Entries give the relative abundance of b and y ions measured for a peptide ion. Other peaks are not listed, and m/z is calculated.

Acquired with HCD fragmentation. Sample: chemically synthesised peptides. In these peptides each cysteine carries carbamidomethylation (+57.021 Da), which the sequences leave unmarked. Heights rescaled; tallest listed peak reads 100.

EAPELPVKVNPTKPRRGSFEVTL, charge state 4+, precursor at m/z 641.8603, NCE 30
132.102 (12%) y(1) / 201.087 (9%) b(2) / 233.150 (9%) y(2) / 298.140 (1%) b(3)
567.653 (1%) y(15) 3+ / 581.322 (2%) y(10) 2+ / 587.827 (14%) b(11) 2+ / 610.351 (8%) y(16) 3+
638.351 (3%) b(12) 2+ / 643.374 (4%) y(17) 3+ / 645.370 (1%) y(11) 2+ / 675.725 (100%) y(18) 3+
695.894 (2%) y(12) 2+ / 702.398 (1%) b(13) 2+ / 713.420 (45%) y(19) 3+ / 744.420 (21%) y(13) 2+
745.074 (9%) b(20) 3+ / 756.434 (21%) y(20) 3+ / 788.785 (54%) y(21) 3+ / 801.442 (19%) y(14) 2+
812.464 (3%) y(22) 3+ / 850.976 (16%) y(15) 2+ / 907.026 (1%) b(16) 2+ / 915.023 (16%) y(16) 2+
964.557 (5%) y(17) 2+ / 1013.084 (20%) y(18) 2+ / 1069.626 (2%) y(19) 2+

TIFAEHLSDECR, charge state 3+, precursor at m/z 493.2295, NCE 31
175.119 (9%) y(1) / 215.139 (23%) b(2) / 335.150 (22%) y(2) / 390.171 (1%) y(6) 2+
458.701 (66%) y(7) 2+ / 464.192 (23%) y(3) / 523.222 (17%) y(8) 2+ / 558.741 (29%) y(9) 2+
579.219 (10%) y(4) / 632.275 (100%) y(10) 2+ / 666.251 (77%) y(5) / 688.817 (4%) y(11) 2+
699.346 (1%) b(6) / 779.335 (58%) y(6) / 916.394 (18%) y(7) / 1045.437 (8%) y(8)
1116.474 (2%) y(9)

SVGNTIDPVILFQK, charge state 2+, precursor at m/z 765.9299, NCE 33
147.113 (11%) y(1) / 187.108 (55%) b(2) / 244.129 (14%) b(3) / 275.171 (20%) y(2)
358.172 (11%) b(4) / 422.240 (55%) y(3) / 422.768 (8%) y(7) 2+ / 459.220 (15%) b(5)
480.282 (2%) y(8) 2+ / 535.324 (61%) y(4) / 572.304 (4%) b(6) / 648.408 (28%) y(5)
687.331 (3%) b(7) / 747.476 (4%) y(6) / 784.384 (1%) b(8) / 844.529 (100%) y(7)
883.452 (2%) b(9) / 959.556 (72%) y(8) / 996.536 (2%) b(10) / 1072.640 (31%) y(9)
1109.620 (1%) b(11) / 1173.688 (15%) y(10) / 1287.731 (3%) y(11) / 1344.752 (16%) y(12)

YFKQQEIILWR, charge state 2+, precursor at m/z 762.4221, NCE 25
175.119 (11%) y(1) / 311.139 (11%) b(2) / 361.198 (14%) y(2) / 439.234 (9%) b(3)
474.282 (21%) y(3) / 543.309 (1%) y(8) 2+ / 567.293 (19%) b(4) / 587.366 (17%) y(4)
607.356 (100%) y(9) 2+ / 680.890 (22%) y(10) 2+ / 695.351 (6%) b(5) / 700.450 (12%) y(5)
824.394 (5%) b(6) / 829.493 (19%) y(6) / 937.478 (8%) b(7) / 957.552 (38%) y(7)
1050.562 (9%) b(8) / 1085.610 (53%) y(8) / 1163.646 (6%) b(9) / 1213.705 (14%) y(9)
1349.725 (4%) b(10)

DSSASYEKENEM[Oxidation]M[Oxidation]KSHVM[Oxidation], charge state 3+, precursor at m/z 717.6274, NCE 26
166.053 (25%) y(1) / 203.066 (16%) b(2) / 265.122 (19%) y(2) / 361.135 (11%) b(4)
456.193 (8%) y(7) 2+ / 489.213 (10%) y(4) / 706.304 (21%) y(11) 2+ / 770.826 (24%) y(12) 2+
852.357 (49%) y(13) 2+ / 895.873 (100%) y(14) 2+ / 931.392 (32%) y(15) 2+ / 943.880 (22%) b(16) 2+
974.908 (35%) y(16) 2+ / 993.414 (32%) b(17) 2+

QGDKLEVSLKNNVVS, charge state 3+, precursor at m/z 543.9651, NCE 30
106.050 (42%) y(1) / 186.087 (2%) b(2) / 205.118 (47%) y(2) / 301.114 (4%) b(3)
336.172 (4%) b(6) 2+ / 385.706 (6%) b(7) 2+ / 429.209 (8%) b(4) / 485.764 (2%) b(9) 2+
542.293 (6%) b(5) / 606.833 (7%) b(11) 2+ / 660.367 (6%) y(6) / 663.854 (100%) b(12) 2+
671.336 (15%) b(6) / 713.388 (62%) b(13) 2+ / 762.923 (5%) b(14) 2+ / 770.404 (20%) b(7)
857.436 (9%) b(8) / 860.484 (9%) y(8) / 970.520 (18%) b(9) / 1098.615 (3%) b(10)

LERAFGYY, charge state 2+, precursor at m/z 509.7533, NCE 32
182.081 (100%) y(1) / 243.134 (2%) b(2) / 345.145 (11%) y(2) / 399.235 (10%) b(3)
470.272 (5%) b(4) / 617.341 (15%) b(5) / 674.362 (87%) b(6) / 776.373 (13%) y(6)
837.425 (82%) b(7) / 905.415 (11%) y(7)